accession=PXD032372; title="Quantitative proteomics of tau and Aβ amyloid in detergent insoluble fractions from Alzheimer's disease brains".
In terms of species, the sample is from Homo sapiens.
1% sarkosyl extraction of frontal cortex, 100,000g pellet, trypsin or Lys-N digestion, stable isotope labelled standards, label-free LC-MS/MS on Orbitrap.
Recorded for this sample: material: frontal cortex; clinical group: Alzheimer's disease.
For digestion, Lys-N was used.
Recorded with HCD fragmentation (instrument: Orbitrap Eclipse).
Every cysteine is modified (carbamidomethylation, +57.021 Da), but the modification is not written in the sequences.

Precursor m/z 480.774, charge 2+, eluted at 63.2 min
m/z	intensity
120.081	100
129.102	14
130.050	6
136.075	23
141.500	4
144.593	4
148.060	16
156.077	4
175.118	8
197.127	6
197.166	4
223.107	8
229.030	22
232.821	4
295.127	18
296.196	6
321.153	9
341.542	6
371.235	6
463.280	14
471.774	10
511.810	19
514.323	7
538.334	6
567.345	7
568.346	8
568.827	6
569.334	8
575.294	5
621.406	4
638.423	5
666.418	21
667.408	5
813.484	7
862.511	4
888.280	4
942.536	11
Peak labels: 148.060 y1 +E, 295.127 y2 +F, 567.345 b5, 666.418 b6 +V, 813.484 b7 +F, 130.050 y1-H2O, 638.423 a6, 471.774 prec-H2O^2, 197.127 int PV, 296.196 int PVV, 120.081 Imm-F
Best match: KLEPVVFE [secure, 99%]
PTMs: none
Calculated monoisotopic mass: 959.5328 Da
Matched intensity: 49%
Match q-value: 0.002
Protein match: Stromal membrane-associated protein 2 (SMAP2, Q8WU79)
Protein positions: 152-159
Organism: Homo sapiens
Precursor neutral mass: 959.533 Da
Order not shown by the fragments: K1-V5